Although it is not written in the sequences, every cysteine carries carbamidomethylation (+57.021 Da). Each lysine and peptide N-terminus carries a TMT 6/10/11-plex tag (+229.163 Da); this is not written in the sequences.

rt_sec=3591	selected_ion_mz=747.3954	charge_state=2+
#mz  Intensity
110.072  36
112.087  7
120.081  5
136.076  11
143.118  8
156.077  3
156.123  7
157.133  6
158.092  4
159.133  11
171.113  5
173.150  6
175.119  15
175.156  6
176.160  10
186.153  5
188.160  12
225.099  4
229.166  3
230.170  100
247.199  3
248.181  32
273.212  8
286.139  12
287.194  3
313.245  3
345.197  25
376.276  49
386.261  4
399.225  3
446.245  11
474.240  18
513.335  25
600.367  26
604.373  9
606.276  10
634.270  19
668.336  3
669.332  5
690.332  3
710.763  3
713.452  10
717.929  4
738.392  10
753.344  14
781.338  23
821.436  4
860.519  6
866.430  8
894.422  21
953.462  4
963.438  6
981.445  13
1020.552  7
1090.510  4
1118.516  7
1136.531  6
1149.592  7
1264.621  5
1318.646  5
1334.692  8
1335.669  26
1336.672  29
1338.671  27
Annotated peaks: 376.276 is y1; 513.335 is y2; 600.367 is y3; 713.452 is y4; 781.338 is b4; 894.422 is b5; 1118.516 is b7; 963.438 is b6-H2O; 753.344 is a4; 866.430 is a5; 738.392 is p-H2O^2; 110.072 is imm H; 230.170 is intact tag
Putative peptide: M(+15.99)QM(+15.99)ELSHK (high)
PTMs: oxidation on M1 and oxidation on M3 | Elemental formula: C57[13C]8H110N14[15N]2O19S2 | Theoretical neutral mass: 1492.7784 Da | Explained intensity: 42% | Bonds covered: 4 of 7 | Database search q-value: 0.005 | Protein's organism: Bos taurus | Neutral mass: 1492.776 Da

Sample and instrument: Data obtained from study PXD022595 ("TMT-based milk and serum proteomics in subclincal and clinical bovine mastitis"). Organism of origin: Bos taurus. Experimental condition: material: serum. Digested with trypsin. Acquisition was done on Q Exactive.